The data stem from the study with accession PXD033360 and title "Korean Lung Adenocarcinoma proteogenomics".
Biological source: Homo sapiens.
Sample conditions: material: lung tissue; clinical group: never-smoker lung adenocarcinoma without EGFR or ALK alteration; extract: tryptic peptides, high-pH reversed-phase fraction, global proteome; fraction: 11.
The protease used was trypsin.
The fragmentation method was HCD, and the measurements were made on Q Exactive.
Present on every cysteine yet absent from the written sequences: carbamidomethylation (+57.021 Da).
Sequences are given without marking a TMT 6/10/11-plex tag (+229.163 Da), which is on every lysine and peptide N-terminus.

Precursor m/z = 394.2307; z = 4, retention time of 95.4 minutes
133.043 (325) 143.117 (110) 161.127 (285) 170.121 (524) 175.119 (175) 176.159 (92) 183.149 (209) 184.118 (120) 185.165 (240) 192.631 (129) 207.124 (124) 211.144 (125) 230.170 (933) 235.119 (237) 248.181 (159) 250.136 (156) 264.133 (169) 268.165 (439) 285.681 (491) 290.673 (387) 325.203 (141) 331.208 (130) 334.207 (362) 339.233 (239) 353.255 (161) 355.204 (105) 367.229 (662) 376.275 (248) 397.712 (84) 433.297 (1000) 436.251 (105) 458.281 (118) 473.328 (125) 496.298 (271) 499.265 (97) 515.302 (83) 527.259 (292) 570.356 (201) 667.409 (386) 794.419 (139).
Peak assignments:
376.275  y(1)+ +K
433.297  y(2)+ +G
570.356  y(3)+ +H
285.681  y(3)++
667.409  y(4)+ +P
334.207  y(4)++
367.229  b(1)+ +H
184.118  b(1)++
527.259  b(2)+ +C
264.133  b(2)++
794.419  b(5)+ +PLG
397.712  b(5)++
339.233  a(1)+
499.265  a(2)+
183.149  internal-PL-CO
207.124  internal-PH-CO
211.144  internal-PL
235.119  internal-PH
268.165  internal-PLG
133.043  imm(C(cam))
230.170  tag ion
Rank 1: HCPLGIPHGK, probability 0.99
Mods: only the fixed ones; Matched intensity: 66%; Bond coverage: 7 of 9; Protein: HEAT repeat-containing protein 5A (HEATR5A, Q86XA9); Order not fixed by the main ion series: P3-G5